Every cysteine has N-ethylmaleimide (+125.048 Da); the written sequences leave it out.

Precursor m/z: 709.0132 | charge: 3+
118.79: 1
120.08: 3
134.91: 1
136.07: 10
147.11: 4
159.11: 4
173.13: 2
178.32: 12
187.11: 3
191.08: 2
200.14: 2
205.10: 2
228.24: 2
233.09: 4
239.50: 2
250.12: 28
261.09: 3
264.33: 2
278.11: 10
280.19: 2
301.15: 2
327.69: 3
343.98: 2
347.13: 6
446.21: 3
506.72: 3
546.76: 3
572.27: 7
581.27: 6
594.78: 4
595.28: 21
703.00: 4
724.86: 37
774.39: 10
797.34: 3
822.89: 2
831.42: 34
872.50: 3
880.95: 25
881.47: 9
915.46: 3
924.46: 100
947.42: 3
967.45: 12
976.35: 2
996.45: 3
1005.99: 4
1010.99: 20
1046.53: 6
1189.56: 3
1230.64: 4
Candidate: NYSVNVPLRDGITDENYR
Confidence: 0.99
Modified residues: none; Molecular formula: C91H141N27O32; Explained intensity: 69%; Bonds covered: 9 of 17; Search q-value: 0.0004; Measured neutral mass: 2124.018 Da
Annotated peaks: [(581.27, "y4+"), (797.34, "y6+"), (967.45, "y8+"), (724.86, "y12++"), (774.39, "y13++"), (831.42, "y14++"), (880.95, "y15++"), (924.46, "y16++"), (1005.99, "y17++"), (278.11, "b2+"), (822.89, "y14-NH3++"), (915.46, "y16-H2O++"), (261.09, "b2-NH3+"), (347.13, "b3-H2O+"), (446.21, "b4-H2O+"), (250.12, "a2+"), (159.11, "int SV-CO"), (187.11, "int SV"), (301.15, "int SVN"), (136.07, "Y immonium")]

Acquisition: Species listed for the study: Yarrowia lipolytica and Rhodotorula toruloides. Enzyme: trypsin. For these spectra the fragmentation method was HCD.